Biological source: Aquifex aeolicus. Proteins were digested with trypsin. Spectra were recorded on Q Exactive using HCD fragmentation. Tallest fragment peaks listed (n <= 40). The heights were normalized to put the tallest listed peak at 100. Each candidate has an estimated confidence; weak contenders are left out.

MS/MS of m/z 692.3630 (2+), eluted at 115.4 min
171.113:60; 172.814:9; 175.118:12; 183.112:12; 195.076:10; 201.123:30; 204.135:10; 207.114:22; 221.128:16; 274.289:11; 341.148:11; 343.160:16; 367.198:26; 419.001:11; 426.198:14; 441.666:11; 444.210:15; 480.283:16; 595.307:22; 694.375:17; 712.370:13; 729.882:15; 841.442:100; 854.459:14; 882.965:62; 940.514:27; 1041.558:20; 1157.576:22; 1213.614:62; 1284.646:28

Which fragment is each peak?
mz,ion
367.198,y3 +GYK
480.283,y4 +I
595.307,y5 +D
694.375,y6 +V
841.442,y7 +F
940.514,y8 +V
1041.558,y9 +T
1213.614,y11 +GD
1284.646,y12 +A
171.113,b2 +VA
343.160,b4 +GD
444.210,b5 +T
426.198,b5-H2O
183.112,int TV-H2O
201.123,int TV

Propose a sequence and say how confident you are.
VAGDTVFVDIGYK (99%)